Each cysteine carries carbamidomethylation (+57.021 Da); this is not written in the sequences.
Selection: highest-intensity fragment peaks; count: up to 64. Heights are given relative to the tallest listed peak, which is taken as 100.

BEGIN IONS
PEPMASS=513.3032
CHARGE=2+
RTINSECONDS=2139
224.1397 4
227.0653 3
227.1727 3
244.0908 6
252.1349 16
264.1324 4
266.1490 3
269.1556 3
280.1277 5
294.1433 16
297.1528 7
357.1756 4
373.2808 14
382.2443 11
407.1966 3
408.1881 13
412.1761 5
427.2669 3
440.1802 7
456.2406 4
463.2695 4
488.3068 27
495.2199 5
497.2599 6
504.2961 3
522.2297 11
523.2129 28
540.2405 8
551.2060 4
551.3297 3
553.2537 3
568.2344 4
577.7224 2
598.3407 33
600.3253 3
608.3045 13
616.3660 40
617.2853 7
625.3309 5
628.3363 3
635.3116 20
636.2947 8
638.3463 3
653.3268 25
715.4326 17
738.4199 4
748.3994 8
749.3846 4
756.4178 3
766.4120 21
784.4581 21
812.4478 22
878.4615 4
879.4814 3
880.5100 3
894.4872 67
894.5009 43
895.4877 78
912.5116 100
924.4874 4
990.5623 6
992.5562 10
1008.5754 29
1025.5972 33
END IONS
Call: IQS(-18.01)VQDLLK
Probability correct: 90%
PTMs: dehydration on S3; Chemical formula: C46H80N12O14; Bond coverage: 8 of 8; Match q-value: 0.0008; Protein: Phosphonates-binding protein (CCNA_00367, A0A0H3C4D8); Species: Caulobacter vibrioides; Precursor neutral mass: 1024.592 Da; Order not fixed by the main ion series: none
Fragment annotation: {"y3+": 373.2808, "y4+": 488.3068, "y5+": 616.3660, "y6+": 715.4326, "y7+": 784.4581, "y8+": 912.5116, "b6+": 653.3268, "b7+": 766.4120, "b8+": 879.4814, "y8-H2O+": 894.5009, "y8-NH3+": 895.4877, "b2-H2O+": 224.1397, "b3-NH3+": 294.1433, "b6-H2O+": 635.3116, "b6-NH3+": 636.2947, "b7-H2O+": 748.3994, "b7-NH3+": 749.3846, "a6+": 625.3309, "precursor-H2O++": 504.2961, "precursor+": 1025.5972, "int(QD)": 244.0908, "int(QS(-18.01)V)": 297.1528, "int(QDL)": 357.1756}

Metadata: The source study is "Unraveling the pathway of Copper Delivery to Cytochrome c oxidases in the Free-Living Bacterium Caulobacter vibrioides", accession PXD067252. Organism(s): Caulobacter vibrioides NA1000. Sample details: strain: NA1000; material: whole cells. Digested with trypsin. Instrument: timsTOF Pro.